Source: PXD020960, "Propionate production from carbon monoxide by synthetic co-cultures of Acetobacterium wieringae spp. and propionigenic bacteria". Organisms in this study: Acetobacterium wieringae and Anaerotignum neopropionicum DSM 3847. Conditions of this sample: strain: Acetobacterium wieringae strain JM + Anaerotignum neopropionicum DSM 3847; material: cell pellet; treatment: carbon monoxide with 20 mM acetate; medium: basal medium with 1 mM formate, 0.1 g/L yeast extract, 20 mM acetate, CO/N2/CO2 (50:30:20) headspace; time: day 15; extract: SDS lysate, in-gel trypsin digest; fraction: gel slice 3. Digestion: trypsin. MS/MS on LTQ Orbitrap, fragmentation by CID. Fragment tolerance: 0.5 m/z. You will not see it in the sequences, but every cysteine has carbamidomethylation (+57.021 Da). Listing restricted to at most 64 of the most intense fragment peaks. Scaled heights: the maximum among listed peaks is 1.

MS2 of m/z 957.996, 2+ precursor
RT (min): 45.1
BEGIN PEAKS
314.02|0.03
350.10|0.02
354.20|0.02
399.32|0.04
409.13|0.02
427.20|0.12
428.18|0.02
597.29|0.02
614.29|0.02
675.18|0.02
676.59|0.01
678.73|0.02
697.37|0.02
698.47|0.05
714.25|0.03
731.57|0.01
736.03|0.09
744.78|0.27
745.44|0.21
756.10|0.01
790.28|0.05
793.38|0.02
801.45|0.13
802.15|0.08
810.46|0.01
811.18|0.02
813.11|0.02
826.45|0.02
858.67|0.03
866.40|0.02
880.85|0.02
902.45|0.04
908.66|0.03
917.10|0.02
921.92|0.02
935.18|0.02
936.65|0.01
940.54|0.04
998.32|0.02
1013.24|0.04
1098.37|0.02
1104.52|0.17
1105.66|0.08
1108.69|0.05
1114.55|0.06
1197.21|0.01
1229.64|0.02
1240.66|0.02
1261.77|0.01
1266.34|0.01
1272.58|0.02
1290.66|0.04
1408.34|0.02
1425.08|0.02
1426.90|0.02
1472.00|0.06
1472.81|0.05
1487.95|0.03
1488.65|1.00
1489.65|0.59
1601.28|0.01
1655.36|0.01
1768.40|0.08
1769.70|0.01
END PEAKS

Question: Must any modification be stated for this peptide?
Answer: No, none to report.

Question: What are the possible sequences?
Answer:
1. SILIPTWSDINGQDDIK (99%)

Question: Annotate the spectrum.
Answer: 314.02 (b3); 399.32 (a4); 427.20 (b4); 428.18 (b4 isotope); 736.03 (y13-H2O 2+); 744.78 (y13 2+); 801.45 (y14 2+); 902.45 (y8); 1013.24 (b9); 1104.52 (y10); 1105.66 (y10 isotope); 1108.69 (b10-H2O); 1240.66 (b11); 1272.58 (y11-H2O); 1290.66 (y11); 1488.65 (y13); 1489.65 (y13 isotope)

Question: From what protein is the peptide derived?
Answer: N-acetylmuramoyl-l-alanine amidase I (ACWI_23300, A0A1F2PGE2, Acetobacterium wieringae), residues 700 to 716 (not unique: other genes encoding it, 1).